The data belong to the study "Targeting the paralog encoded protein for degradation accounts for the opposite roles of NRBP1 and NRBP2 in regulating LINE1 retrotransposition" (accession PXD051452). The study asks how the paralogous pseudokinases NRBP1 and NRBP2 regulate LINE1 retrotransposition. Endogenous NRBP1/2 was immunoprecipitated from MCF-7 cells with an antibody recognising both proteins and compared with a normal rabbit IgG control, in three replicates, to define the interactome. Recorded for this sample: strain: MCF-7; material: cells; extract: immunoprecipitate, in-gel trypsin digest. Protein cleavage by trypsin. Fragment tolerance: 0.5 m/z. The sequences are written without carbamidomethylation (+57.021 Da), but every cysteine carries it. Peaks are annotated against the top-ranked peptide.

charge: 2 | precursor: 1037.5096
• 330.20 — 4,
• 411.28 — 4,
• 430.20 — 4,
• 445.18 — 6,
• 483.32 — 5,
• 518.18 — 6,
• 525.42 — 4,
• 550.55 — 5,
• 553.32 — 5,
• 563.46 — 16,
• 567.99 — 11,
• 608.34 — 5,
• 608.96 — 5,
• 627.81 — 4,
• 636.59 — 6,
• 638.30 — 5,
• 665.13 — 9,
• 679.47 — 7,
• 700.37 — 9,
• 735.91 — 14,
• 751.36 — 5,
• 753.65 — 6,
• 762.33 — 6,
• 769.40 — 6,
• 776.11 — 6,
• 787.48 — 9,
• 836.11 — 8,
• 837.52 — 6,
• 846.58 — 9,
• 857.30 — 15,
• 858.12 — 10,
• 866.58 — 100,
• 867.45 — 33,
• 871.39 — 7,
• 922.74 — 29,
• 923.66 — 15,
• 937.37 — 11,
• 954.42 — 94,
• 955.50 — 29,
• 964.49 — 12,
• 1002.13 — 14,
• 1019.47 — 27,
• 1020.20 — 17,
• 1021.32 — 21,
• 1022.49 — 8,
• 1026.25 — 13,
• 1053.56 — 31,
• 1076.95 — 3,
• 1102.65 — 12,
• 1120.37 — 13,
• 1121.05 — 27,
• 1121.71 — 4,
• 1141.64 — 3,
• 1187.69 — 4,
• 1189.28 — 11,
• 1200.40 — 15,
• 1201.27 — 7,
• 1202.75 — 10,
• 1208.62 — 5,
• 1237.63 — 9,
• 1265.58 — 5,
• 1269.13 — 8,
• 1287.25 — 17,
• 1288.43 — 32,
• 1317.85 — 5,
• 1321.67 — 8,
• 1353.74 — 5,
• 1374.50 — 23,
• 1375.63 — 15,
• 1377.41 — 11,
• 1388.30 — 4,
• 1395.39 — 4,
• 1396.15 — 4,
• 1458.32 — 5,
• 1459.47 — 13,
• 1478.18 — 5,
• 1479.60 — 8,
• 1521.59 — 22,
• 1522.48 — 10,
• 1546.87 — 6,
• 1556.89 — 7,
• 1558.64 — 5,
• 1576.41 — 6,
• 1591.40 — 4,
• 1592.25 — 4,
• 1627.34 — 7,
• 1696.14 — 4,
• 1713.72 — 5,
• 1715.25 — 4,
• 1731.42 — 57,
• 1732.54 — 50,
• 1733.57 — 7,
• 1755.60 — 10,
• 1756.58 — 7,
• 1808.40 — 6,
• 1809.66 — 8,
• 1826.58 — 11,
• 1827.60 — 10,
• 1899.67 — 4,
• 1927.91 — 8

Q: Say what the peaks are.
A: 954.42 -> y8; 1053.56 -> y9; 1200.40 -> y10; 1287.25 -> y11; 1374.50 -> y12; 1521.59 -> y13; 1731.42 -> y15; 866.58 -> y15(2+); 922.74 -> y16(2+); 553.32 -> b6; 700.37 -> b7; 787.48 -> b8; 1021.32 -> b10; 1120.37 -> b11; 1321.67 -> b13; 1755.60 -> b16; 1826.58 -> b17; 1927.91 -> b18; 430.20 -> y4-H2O; 937.37 -> y8-NH3; 1713.72 -> y15-H2O; 769.40 -> b8-H2O; 1102.65 -> b11-H2O; 1809.66 -> b17-NH3; 525.42 -> a6; 955.50 -> y8 isotope; 1022.49 -> b10 isotope; 1201.27 -> y10 isotope; 1375.63 -> y12 isotope; 1522.48 -> y13 isotope; 1732.54 -> y15 isotope; 1756.58 -> b16 isotope; 1827.60 -> b17 isotope

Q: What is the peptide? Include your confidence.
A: SAALPIFSSFVSNW(+3.99)DEATK
Confidence: probable

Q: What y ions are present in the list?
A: y8, y9, y10, y11, y12, y13, y15 and y16.

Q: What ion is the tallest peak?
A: Peak m/z 866.58 -> y15(2+): the last 15 residues (PIFSSFVSNWDEATK), charge 2+.

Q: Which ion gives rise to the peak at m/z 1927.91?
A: The peak at m/z 1927.91 is assigned to b18, which represents the first 18 residues (SAALPIFSSFVSNWDEAT), charge 1+.